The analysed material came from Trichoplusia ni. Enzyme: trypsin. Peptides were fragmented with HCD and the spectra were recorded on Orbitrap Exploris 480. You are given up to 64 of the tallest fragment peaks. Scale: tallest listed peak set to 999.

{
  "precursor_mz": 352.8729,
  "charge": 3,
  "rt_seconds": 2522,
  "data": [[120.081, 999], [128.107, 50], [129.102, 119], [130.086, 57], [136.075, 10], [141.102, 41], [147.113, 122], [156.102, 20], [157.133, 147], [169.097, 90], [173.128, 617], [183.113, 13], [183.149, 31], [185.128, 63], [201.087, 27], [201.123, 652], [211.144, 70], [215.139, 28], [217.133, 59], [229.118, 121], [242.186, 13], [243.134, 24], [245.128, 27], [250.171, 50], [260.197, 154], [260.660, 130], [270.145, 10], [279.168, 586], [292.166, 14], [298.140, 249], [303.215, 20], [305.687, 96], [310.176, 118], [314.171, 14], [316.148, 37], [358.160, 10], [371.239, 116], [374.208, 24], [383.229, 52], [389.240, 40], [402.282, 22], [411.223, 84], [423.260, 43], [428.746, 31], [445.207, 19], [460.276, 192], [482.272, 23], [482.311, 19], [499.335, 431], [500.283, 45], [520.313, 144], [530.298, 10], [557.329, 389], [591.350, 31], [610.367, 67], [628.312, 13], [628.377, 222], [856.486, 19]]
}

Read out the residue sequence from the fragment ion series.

Precursor m/z 352.8729 at 3+ works out to 1055.597 Da neutral mass.

y-ion ladder, read starting at the C-terminus, from H2O plus a proton (19.018):
y1 147.113: +128.095 = K
y2 303.215: +156.102 = R
y3 402.282: +99.067 = V
y4 499.335: +97.053 = P
y5 628.377: +129.042 = E
y7 856.486: +228.109 = a gap consistent with D + L/I, or E + V, or M + P
Interval from the last y ion to the full peptide (MH+): 200.12 = a gap consistent with L/I + S, or T + V

b series, read from the N-terminus, starting from a proton (1.007):
b2 201.123: +200.116 = a gap consistent with L/I + S, or T + V
b3 316.148: +115.025 = D

The complement of y 628.377 lies 113.09 from b 316.148: L/I

Sequence with mass gaps: [gap 200.116]DLEPVRK. Each L may be isoleucine.

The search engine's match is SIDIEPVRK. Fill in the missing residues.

- SI: calculated 200.116, observed 200.116
Whole peptide: calculated 1055.598 Da, measured 1055.597.

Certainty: near certain
Matched peaks: 129.102: y1-H2O | 130.086: y1-NH3 | 147.113: y1 | 173.128: a2 | 183.113: b2-H2O | 201.123: b2 | 215.139: internal-IE-CO | 229.118: internal-ID | 243.134: internal-IE | 250.171: y4++ | 298.140: b3-H2O | 303.215: y2 | 305.687: y5-H2O++ | 316.148: b3 | 358.160: internal-DIE | 402.282: y3 | 411.223: b4-H2O | 428.746: y7++ | 482.272: internal-EPVR | 482.311: y4-NH3 | 499.335: y4 | 610.367: y5-H2O | 628.377: y5 | 856.486: y7